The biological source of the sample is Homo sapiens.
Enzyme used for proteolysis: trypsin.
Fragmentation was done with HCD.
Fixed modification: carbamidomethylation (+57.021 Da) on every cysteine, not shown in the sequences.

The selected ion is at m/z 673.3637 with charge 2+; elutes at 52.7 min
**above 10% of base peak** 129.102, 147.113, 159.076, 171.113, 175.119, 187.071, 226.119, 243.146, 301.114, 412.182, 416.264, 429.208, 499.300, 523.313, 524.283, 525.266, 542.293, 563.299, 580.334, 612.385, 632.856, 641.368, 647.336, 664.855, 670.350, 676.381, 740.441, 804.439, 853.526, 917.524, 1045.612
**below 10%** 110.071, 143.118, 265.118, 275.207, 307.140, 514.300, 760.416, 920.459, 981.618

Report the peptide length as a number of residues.
11 amino acid residues.

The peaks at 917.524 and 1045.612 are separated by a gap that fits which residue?
Observed 128.088, residue mass 128.095, matched to lysine (K).

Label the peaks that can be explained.
175.119: y1, 416.264: y3, 563.299: y4, 676.381: y5, 804.439: y6, 917.524: y7, 1045.612: y8, 523.313: y8²⁺, 580.334: y9²⁺, 187.071: b2, 301.114: b3, 429.208: b4, 542.293: b5, 670.350: b6, 499.300: y4-CH4SO, 612.385: y5-CH4SO, 740.441: y6-CH4SO, 853.526: y7-CH4SO, 981.618: y8-CH4SO, 412.182: b4-NH3, 524.283: b5-H2O, 525.266: b5-NH3, 159.076: a2, 514.300: a5, 641.368: p-CH4SO²⁺, 664.855: p-NH3²⁺, 243.146: NK internal

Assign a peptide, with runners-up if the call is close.
DANKLQIM[Oxidation]LQR
Reliability: 85%

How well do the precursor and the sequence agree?
Error in ppm: -4.1 (calculated m/z 673.3665).

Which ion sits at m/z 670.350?
The ion b6 gives the peak at m/z 670.350; it corresponds to the first 6 residues (DANKLQ), charge 1+.

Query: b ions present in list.
b2, b3, b4, b5 and b6.

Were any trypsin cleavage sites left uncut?
1 (after K4).